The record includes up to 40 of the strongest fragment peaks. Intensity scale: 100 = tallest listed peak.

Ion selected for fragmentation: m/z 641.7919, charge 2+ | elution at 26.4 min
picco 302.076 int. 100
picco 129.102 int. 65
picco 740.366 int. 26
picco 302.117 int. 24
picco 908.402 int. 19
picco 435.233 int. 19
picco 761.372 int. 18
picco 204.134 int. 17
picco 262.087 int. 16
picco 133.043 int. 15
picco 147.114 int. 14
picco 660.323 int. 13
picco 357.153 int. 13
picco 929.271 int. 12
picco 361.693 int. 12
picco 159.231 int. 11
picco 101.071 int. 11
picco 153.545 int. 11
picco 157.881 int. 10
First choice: LTC(+57.02)M(+15.99)TGENGVGK
Est. probability: 0.90
Lower-ranked matches: none found
Mods: carbamidomethylation on C3 and oxidation on M4
Monoisotopic mass: 1281.5693 Da
Bonds covered: 5 of 11
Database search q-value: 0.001
From protein: ABC transporter ATP-binding protein (BSQ49_11105, A0A3S6QRF6)
Observed mass: 1281.569 Da
Matched peaks:
129.10,y1-18
908.40,y9
761.37,y8
204.13,y2
133.04,C(cam) immonium
147.11,y1
660.32,y7
357.15,b3-18

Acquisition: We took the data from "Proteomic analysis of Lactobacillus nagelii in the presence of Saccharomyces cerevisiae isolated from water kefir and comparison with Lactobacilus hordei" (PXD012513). Recorded for this sample: organism: Liquorilactobacillus hordei; strain: TMW 1.1822; material: whole culture cells; treatment: none (single culture); time: 10 hour; medium: water kefir medium. Digestion enzyme: trypsin. Fragmentation was carried out by HCD, with Q Exactive HF as the instrument.